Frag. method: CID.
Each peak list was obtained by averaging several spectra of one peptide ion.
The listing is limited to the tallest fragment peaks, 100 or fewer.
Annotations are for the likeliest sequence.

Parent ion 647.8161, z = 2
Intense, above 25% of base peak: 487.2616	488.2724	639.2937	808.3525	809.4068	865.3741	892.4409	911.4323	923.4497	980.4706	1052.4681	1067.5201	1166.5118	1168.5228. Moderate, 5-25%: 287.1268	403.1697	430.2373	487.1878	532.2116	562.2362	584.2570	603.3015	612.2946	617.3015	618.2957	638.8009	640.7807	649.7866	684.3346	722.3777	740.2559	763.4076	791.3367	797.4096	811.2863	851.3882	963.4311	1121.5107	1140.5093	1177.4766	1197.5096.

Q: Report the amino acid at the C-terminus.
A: Lysine, i.e. K.

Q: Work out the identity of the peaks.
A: 430.2373 is y3 +PWK | 487.2616 is y4 +G | 763.4076 is y6 +IY | 892.4409 is y7 +E | 1052.4681 is y8 +C[Carbamidomethyl] | 1166.5118 is y9 +N | 403.1697 is b3 +KNC[Carbamidomethyl] | 532.2116 is b4 +E | 808.3525 is b6 +IY | 865.3741 is b7 +G | 791.3367 is b6-NH3 | 638.8009 is p-H2O^2+ | 639.2937 is p-NH3^2+

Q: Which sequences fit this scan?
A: KNC[Carbamidomethyl]EIYGPWK (prob. 99%)

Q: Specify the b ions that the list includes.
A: b3, b4, b6 and b7.